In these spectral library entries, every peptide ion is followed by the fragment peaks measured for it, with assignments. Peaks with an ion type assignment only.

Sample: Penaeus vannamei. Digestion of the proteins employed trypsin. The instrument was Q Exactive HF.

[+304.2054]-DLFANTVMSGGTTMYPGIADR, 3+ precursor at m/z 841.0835
104.053 21.0 (M immonium)
136.075 13.4 (Y immonium)
175.119 87.0 (y1)
361.182 18.1 (y3)
420.237 32.5 (b1)
533.323 35.6 (b2)
611.312 13.5 (y6-NH3)
628.340 100.0 (y6)
680.390 48.8 (b3)
751.429 41.5 (b4)
791.402 50.6 (y7)
865.474 39.0 (b5)
922.451 32.8 (y8)
948.503 43.2 (b6-H2O)
966.517 37.6 (b6)
1023.489 22.5 (y9)
1047.572 18.1 (b7-H2O)
1065.591 31.0 (b7)
1181.562 13.7 (y11)
1238.569 17.5 (y12)
1325.627 17.4 (y13)
How sure: firm, 99%

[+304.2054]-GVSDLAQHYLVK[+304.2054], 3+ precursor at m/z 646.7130
101.071 10.2 (Q immonium)
110.071 100.0 (H immonium)
136.076 11.2 (Y immonium)
362.231 9.2 (b1)
451.314 57.1 (y1)
461.300 9.6 (b2)
550.386 24.0 (y2)
556.802 22.5 (b8++)
638.326 14.4 (b9++)
663.462 21.7 (y3)
776.442 16.6 (b5)
826.533 17.7 (y4)
847.479 23.2 (b6)
975.537 33.2 (b7)
How sure: firm, 99%

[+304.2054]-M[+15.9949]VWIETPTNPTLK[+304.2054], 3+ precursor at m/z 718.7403
159.091 10.1 (W immonium)
305.211 12.5 (whole tag)
381.753 9.8 (y4++)
451.316 100.0 (y1)
452.244 12.3 (b1)
551.312 15.8 (b2)
564.402 14.1 (y2)
737.394 17.4 (b3)
762.500 27.6 (y4)
850.476 11.3 (b4)
979.517 11.0 (b5)
How sure: firm, 99%